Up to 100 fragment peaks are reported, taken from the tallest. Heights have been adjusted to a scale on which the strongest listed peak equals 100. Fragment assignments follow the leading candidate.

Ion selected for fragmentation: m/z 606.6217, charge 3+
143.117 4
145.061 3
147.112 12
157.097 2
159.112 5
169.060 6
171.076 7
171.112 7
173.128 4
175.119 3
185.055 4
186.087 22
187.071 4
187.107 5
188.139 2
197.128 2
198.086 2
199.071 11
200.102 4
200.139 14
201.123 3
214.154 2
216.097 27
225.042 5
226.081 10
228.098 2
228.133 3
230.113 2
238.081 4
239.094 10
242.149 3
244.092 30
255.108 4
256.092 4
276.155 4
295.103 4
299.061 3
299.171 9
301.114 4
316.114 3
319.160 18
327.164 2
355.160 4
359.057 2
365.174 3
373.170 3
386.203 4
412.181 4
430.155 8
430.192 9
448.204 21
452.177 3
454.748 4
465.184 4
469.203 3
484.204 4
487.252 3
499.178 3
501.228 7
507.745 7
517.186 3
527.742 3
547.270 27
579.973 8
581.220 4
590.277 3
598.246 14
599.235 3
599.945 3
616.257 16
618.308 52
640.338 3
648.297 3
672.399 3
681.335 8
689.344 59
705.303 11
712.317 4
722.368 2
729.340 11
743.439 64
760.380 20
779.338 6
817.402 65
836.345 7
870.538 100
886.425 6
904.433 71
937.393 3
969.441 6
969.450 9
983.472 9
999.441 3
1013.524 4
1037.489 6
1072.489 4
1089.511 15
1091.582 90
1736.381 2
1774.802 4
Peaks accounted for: 147.112 -> y1+ +K, 319.160 -> y3+ +GD, 448.204 -> y4+ +E, 547.270 -> y5+ +V, 618.308 -> y6+ +A, 689.344 -> y7+ +A, 760.380 -> y8+ +A, 817.402 -> y9+ +G, 904.433 -> y10+ +S, 1089.511 -> y12+ +GQ, 244.092 -> b2+ +NE, 301.114 -> b3+ +G, 430.155 -> b4+ +E, 517.186 -> b5+ +S, 616.257 -> b6+ +V, 729.340 -> b7+ +L, 430.192 -> y4-H2O+, 886.425 -> y10-H2O+, 507.745 -> y11-H2O++, 1072.489 -> y12-NH3+, 226.081 -> b2-H2O+, 499.178 -> b5-H2O+, 598.246 -> b6-H2O+, 712.317 -> b7-NH3+, 216.097 -> a2+, 143.117 -> internal LG-CO, 145.061 -> internal SG, 159.112 -> internal SV-CO, 169.060 -> internal EG-H2O, 171.112 -> internal LG, 186.087 -> internal GQ, 187.071 -> internal EG, 187.107 -> internal SV, 200.102 -> internal GAA, 242.149 -> internal AAV, 299.171 -> internal LGQ, 316.114 -> internal EGE, 373.170 -> internal GESV, 386.203 -> internal LGQS
Assignment: NEGESVLGQSGAAAVEGDK
Reliability: very high, 99%
Monoisotopic mass: 1816.8439 Da | Precursor mass error: -0.3 ppm | Intensity explained: 54% | Bond coverage: 15 of 18

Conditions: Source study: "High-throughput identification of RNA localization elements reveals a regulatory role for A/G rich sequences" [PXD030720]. The sample originates from Mus musculus. The study identifies RNA sequence elements in mouse 3′ UTRs that direct transcripts to neurites, using a massively parallel reporter assay in neuronal cell lines. Proteins binding the identified localization elements were found by pull-down with desthiobiotinylated RNA probes from lysates of differentiated CAD or N2a cells, followed by LC-MS/MS. Experimental condition: material: RNA pull-down eluate from differentiated neuronal cell lysate; extract: desthiobiotinylated RNA affinity purification. Proteolysis was carried out with trypsin. These spectra were measured on Q Exactive HF. Note that fragments of known charge are reported as if singly charged.